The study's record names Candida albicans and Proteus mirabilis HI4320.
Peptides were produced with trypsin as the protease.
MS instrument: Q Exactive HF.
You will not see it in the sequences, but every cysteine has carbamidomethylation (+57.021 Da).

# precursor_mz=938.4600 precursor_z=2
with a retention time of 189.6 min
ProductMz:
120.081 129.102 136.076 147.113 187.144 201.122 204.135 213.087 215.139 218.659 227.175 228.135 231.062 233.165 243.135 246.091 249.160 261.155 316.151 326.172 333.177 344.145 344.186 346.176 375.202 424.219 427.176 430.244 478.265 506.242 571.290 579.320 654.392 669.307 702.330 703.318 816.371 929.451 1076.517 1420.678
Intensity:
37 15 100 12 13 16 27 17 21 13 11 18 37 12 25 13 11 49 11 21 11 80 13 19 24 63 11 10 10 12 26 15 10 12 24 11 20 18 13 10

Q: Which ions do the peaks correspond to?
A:
y1 147.113
y2 204.135
y3 261.155
y4 424.219
y5 571.290
y6 702.330
y7 816.371
y8 929.451
y9 1076.517
b2 231.062
b3 344.145
y1-H2O 129.102
b6-H2O 669.307
a3 316.151
int TL-CO 187.144
int TL 215.139
int IL 227.175
int LN 228.135
int LE 243.135
int NM 246.091
int FLN 375.202
int FLNM 506.242
imm F 120.081
imm Y 136.076

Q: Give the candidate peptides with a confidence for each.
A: DDILETLFLNMFYGGK, very strong, 99%

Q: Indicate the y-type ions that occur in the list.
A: y1, y2, y3, y4, y5, y6, y7, y8 and y9.

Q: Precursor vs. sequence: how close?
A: From the calculated m/z, 938.4635, an error of -3.7 ppm follows.

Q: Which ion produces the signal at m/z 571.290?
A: That peak, m/z 571.290, is y5: the last 5 residues (FYGGK), charge 1+.